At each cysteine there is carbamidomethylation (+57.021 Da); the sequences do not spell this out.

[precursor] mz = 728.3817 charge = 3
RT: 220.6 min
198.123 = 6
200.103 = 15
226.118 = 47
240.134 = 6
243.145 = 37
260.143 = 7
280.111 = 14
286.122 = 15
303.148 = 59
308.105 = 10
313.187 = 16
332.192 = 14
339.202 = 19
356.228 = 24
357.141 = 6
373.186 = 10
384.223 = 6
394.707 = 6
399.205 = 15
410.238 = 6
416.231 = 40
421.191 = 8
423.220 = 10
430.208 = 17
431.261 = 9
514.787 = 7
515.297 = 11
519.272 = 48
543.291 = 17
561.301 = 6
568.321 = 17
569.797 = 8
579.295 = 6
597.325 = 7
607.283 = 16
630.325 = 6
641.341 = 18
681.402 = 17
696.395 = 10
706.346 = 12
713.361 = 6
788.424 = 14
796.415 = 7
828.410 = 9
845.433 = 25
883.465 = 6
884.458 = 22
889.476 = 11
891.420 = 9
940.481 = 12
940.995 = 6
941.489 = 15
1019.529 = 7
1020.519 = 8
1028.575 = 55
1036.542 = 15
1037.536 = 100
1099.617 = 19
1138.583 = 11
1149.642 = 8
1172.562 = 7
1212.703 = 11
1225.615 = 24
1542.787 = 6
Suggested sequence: [Carbamyl]-MKLPQFGISTPGSDLHVNAK [high]
Modified residues: carbamylation on the N-terminus | Error: +1.3 ppm | Matched intensity: 65% | Observed mass: 2182.123 Da | Order not fixed by the main ion series: M1-K2, P4-Q5, S13-D14, N18-K20
Annotated peaks:
198.123 → internal-PQ-CO
226.118 → internal-PQ
286.122 → b2-NH3
303.148 → b2
332.192 → y3
339.202 → internal-LPQ
357.141 → internal-PGSD
373.186 → internal-PQF
394.707 → b6(2+)
399.205 → b3-NH3
416.231 → b3
423.220 → b7(2+)
430.208 → internal-PQFG
431.261 → y4
519.272 → y10(2+)
543.291 → internal-PQFGI
568.321 → y5
569.797 → y11(2+)
607.283 → internal-PGSDLH
630.325 → internal-PQFGIS
641.341 → b5
681.402 → y6
828.410 → b7-NH3
845.433 → b7
883.465 → y8
884.458 → y17(2+)
940.481 → y9
940.995 → y18(2+)
941.489 → b8-NH3
1019.529 → y10-H2O
1020.519 → y10-NH3
1037.536 → y10
1138.583 → y11
1225.615 → y12
1542.787 → y15

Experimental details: The sample comes from Homo sapiens. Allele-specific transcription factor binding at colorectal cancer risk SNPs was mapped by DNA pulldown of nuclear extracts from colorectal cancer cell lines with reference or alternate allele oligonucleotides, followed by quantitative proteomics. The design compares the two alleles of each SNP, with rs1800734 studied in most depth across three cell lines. Sample conditions: strain: LoVo. Digestion enzyme: trypsin. The peptide ions were fragmented by HCD.